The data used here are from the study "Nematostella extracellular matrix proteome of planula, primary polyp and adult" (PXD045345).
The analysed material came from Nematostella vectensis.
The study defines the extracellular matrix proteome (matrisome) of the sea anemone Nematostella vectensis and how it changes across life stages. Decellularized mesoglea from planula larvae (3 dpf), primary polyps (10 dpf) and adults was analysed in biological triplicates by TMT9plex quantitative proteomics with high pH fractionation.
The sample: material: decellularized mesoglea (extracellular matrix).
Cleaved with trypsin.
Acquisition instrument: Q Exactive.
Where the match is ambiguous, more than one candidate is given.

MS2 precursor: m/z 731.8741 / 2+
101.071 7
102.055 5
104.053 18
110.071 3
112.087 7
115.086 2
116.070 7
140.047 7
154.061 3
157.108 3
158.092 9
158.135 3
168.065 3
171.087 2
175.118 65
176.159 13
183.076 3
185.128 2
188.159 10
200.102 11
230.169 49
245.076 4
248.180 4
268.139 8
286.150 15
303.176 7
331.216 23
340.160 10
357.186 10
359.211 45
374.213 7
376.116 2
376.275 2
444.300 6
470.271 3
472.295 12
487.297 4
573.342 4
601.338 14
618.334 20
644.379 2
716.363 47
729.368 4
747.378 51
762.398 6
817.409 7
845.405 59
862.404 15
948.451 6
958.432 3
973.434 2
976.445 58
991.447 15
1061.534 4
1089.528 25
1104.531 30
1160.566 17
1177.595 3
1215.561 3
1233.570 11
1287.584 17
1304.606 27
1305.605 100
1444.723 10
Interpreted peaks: Q immonium = 101.07, E immonium = 102.06, M immonium = 104.05, R-NH3 immonium = 112.09, y1-H2O = 157.11, y1-NH3 = 158.09, y1 = 175.12, int LA = 185.13, int AQ = 200.10, cleaved tag = 230.17, int ED = 245.08, y2-NH3 = 286.15, y2 = 303.18, a1 = 331.22, y3-NH3 = 357.19, b1 = 359.21, y3 = 374.21, int DEM = 376.12, a2 = 444.30, y4-NH3 = 470.27, b2 = 472.30, y4 = 487.30, a3 = 573.34, b3 = 601.34, y5 = 618.33, b4 = 716.36, y6-H2O = 729.37, y6 = 747.38, a5 = 817.41, b5 = 845.41, y7 = 862.40, a6 = 948.45, b6-H2O = 958.43, y8-H2O = 973.43, b6 = 976.45, y8 = 991.45, a7 = 1061.53, b7 = 1089.53, y9 = 1104.53, b8 = 1160.57
Candidate: [+229.1629]-EIEDEMLAQR - 99%
Modifications: a TMT 6/10/11-plex tag on the N-terminus
Theoretical neutral mass: 1461.7336 Da
Explained intensity: 73%
Backbone bonds with an ion: 9 of 9
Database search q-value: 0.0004
Organism: Nematostella vectensis
Precursor neutral mass: 1461.734 Da